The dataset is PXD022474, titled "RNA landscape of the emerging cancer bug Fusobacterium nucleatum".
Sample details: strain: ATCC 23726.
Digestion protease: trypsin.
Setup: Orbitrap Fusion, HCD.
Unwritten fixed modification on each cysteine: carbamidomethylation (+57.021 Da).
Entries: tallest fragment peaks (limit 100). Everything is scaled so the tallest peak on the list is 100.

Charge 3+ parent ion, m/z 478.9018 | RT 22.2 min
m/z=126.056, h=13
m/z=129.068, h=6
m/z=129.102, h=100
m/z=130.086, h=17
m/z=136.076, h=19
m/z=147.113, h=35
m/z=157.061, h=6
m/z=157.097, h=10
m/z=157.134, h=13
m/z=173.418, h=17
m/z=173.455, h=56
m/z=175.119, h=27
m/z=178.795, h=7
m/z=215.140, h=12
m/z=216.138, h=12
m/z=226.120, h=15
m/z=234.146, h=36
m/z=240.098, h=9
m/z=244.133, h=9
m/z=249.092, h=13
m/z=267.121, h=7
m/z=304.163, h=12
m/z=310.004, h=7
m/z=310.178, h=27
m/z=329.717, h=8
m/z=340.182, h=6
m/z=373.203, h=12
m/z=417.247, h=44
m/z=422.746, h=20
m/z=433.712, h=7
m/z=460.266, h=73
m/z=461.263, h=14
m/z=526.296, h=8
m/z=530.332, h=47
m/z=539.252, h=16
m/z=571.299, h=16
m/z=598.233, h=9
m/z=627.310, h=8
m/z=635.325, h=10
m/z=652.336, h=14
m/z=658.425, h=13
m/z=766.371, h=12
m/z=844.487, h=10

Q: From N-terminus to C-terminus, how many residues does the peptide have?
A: Number of residues: 12.

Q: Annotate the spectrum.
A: 175.119: y1 +R | 304.163: y2 +E | 417.247: y3 +L | 530.332: y4 +I | 658.425: y5 +K | 329.717: y5++ | 844.487: y7 +AD | 422.746: y7++ | 571.299: y10-NH3++ | 635.325: y11-H2O++ | 249.092: a2

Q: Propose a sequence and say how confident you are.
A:
  M[+15.9949]EQADADKILER, 99%

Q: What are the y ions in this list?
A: y1, y2, y3, y4, y5 and y7.

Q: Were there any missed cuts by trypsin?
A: 1 left uncut: after K8.